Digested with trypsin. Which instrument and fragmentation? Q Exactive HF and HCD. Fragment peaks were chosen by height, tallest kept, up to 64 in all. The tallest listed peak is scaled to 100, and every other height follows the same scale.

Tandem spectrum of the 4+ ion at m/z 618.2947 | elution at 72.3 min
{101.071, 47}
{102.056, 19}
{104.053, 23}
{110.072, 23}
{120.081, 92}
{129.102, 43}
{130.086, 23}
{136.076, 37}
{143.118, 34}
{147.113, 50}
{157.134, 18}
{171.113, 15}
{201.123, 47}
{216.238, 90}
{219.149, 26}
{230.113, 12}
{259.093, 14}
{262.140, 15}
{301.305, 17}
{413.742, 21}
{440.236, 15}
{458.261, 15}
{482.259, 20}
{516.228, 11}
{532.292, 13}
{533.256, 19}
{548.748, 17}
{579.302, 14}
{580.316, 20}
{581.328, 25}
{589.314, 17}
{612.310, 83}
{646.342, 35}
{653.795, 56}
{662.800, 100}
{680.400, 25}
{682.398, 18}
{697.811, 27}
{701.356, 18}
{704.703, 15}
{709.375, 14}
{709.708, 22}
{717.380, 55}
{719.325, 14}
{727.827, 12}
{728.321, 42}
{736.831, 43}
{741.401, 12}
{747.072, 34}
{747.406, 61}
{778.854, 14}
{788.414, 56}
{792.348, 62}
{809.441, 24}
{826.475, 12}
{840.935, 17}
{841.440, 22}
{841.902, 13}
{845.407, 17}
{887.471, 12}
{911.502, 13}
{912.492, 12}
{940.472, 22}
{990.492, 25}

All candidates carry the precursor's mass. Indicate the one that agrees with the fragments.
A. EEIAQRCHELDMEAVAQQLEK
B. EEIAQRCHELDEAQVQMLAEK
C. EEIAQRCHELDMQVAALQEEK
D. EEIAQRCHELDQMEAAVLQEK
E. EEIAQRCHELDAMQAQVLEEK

EEIAQRCHELDMQVAALQEEK, listed as C.

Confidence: 0.90
Interpreted peaks: immonium Q = 101.071, a1+ = 102.056, immonium M = 104.053, immonium H = 110.072, y1-H2O+ = 129.102, y1-NH3+ = 130.086, y1+ = 147.113, b2+ = 259.093, y4-NH3+ = 516.228, y4+ = 533.256, b9++ = 548.748, y5+ = 646.342, b11-H2O++ = 653.795, b11++ = 662.800, y6+ = 717.380, b12++ = 728.321, y7+ = 788.414, b13++ = 792.348